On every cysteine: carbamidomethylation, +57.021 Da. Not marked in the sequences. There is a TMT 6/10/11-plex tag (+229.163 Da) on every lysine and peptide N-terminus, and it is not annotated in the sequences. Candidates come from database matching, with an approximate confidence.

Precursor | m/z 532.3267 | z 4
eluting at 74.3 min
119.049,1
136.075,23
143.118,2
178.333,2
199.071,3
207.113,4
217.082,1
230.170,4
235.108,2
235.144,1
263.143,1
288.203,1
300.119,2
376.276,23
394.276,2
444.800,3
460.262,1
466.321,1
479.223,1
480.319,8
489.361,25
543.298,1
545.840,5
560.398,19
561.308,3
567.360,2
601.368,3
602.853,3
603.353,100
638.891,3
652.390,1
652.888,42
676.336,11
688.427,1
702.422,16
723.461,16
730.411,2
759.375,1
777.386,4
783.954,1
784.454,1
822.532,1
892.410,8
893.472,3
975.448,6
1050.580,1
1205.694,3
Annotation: y1+ at 376.276 | y2+ at 489.361 | y3+ at 560.398 | y4+ at 723.461 | y5+ at 822.532 | b3++ at 394.276 | b4++ at 444.800 | b5++ at 480.319 | b6++ at 545.840 | b7+ at 1205.694 | b7++ at 603.353 | b8++ at 652.888 | b9++ at 702.422 | b10++ at 783.954 | YA-CO internal at 207.113 | YA internal at 235.108 | imm(Y) at 136.075 | whole tag at 230.170 | b10++ M+1 at 784.454
Candidates, best first:
- KTVTAMDVVYALK	0.99
Modifications: only the fixed ones
Monoisotopic mass: 2125.2789 Da
Error: -0.6 ppm
Bond coverage: 10 of 12
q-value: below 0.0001
Protein match: Histone H4 (H4C1, P62805)
Taxon: Homo sapiens

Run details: Sample organism: Homo sapiens. Proteins were proteolysed with trypsin. Precursors were fragmented using HCD; instrument: Orbitrap Fusion Lumos.